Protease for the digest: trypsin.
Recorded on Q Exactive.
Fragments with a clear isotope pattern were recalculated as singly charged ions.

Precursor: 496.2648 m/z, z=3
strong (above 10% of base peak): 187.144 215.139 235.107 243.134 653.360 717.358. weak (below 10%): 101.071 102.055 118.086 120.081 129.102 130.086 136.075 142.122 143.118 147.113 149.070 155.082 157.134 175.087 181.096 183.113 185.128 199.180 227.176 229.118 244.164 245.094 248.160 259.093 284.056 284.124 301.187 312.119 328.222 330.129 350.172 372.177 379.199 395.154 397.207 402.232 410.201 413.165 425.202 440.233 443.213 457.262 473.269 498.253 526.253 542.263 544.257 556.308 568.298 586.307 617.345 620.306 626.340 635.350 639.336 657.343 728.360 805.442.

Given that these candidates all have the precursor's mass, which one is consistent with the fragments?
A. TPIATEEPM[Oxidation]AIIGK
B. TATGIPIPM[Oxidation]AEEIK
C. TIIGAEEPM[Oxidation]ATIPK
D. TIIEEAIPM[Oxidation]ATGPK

Answer: D
b and y ion matches: 1 for A, 1 for B, 4 for C and 12 for D.

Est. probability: 0.98
Fragment assignments: {"immonium E": 102.055, "y1-H2O": 129.102, "y1-NH3": 130.086, "y1": 147.113, "int GP": 155.082, "int AI-CO": 157.134, "int AI": 185.128, "a2": 187.144, "int II-CO": 199.180, "b2": 215.139, "int II": 227.176, "int IE": 243.134, "y2": 244.164, "int PM[Oxidation]": 245.094, "int EE": 259.093, "y3": 301.187, "int EEA-H2O": 312.119, "b3": 328.222, "int EEA": 330.129, "int IEE": 372.177, "y4": 402.232, "int IEEA": 443.213, "b4": 457.262, "y5": 473.269, "y6-CH4SO": 556.308, "b5-H2O": 568.298, "b5": 586.307, "y6": 620.306, "b6-H2O": 639.336, "y7-CH4SO": 653.360, "b6": 657.343, "y7": 717.358}